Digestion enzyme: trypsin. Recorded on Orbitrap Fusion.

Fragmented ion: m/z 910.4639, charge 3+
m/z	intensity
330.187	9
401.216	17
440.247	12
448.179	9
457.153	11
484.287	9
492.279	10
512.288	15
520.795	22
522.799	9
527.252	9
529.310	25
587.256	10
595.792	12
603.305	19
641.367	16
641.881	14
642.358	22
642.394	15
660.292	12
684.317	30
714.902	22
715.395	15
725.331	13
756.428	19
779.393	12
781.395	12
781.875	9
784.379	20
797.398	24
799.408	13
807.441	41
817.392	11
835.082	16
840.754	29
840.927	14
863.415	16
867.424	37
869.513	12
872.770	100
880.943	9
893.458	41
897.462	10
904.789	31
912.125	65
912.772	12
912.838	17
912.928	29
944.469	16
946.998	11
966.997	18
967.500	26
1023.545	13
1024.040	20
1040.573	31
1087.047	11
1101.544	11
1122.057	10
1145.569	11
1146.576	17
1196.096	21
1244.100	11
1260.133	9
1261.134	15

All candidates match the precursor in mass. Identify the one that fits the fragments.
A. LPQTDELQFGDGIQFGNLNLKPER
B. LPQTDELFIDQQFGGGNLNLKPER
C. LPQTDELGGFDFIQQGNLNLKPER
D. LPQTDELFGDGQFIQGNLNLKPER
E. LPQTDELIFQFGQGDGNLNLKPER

Candidate D. b and y ion matches: 17 for A, 19 for B, 16 for C, 21 for D and 16 for E.

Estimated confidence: near certain
What each peak is:
- y3+, 401.216
- y4+, 529.310
- y5+, 642.394
- y6+, 756.428
- y7+, 869.513
- y8++, 492.279
- y9+, 1040.573
- y9++, 520.795
- y11++, 641.367
- y12++, 714.902
- y14++, 807.441
- y16++, 893.458
- y17++, 966.997
- y18++, 1023.545
- y20++, 1145.569
- y21++, 1196.096
- y22++, 1260.133
- y23+++, 872.770
- b4+, 440.247
- b6+, 684.317
- b7+, 797.398
- b8+, 944.469
- y4-NH3+, 512.288
- b7-H2O+, 779.393
- prec-NH3+++, 904.789
- int. DGQF, 448.179
- y17++ iso1, 967.500
- y18++ iso1, 1024.040